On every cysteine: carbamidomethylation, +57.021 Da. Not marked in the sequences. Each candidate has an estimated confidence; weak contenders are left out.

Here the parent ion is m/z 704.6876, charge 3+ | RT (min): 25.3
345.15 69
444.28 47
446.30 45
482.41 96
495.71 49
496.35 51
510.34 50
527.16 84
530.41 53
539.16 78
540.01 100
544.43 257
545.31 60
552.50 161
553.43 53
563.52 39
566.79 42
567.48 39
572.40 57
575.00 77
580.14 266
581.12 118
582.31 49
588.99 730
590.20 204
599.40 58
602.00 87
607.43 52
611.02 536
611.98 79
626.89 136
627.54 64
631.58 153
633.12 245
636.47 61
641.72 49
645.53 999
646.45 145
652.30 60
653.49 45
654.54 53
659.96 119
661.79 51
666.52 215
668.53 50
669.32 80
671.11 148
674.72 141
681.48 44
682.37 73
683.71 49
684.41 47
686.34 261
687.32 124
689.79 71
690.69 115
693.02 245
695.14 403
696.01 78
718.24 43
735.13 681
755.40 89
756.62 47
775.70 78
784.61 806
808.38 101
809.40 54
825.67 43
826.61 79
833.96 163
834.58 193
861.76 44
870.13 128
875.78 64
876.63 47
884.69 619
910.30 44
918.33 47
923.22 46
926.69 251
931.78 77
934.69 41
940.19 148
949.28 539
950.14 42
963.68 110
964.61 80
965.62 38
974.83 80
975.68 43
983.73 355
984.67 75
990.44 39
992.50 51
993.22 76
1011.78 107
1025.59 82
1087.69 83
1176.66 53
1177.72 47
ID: TNQ(+0.98)TVVHEDNAAIRGMINK (80%); alternatively TN(+0.98)QTVVHEDNAAIRGMINK (20%)
Taxon: Bacillus subtilis
Measured neutral mass: 2111.041 Da
Ion assignments for the leading candidate:
345.15  b(3)
446.30  b(4)
527.16  b(5)-H2O
544.43  y(10)(2+)
602.00  y(11)(2+)
633.12  y(17)(3+) or b(12)-NH3(2+)
666.52  y(12)(2+)
671.11  y(18)(3+)
735.13  y(13)(2+)
784.61  y(14)(2+)
833.96  y(15)(2+)
870.13  b(16)(2+)
884.69  y(16)(2+)
910.30  b(8)
926.69  b(17)(2+)
949.28  y(17)(2+)
983.73  b(18)(2+)
1025.59  b(9)
1087.69  y(10)

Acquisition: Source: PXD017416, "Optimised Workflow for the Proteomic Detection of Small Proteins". The material is from Bacillus subtilis subsp. subtilis str. 168. Conditions of this sample: strain: 168 trp+; material: cells (intracellular proteins); extract: Lys-C digest; method: LTQ Orbitrap Elite, CID. These are CID spectra. Fragment masses are of low resolution, good to about 0.5 m/z.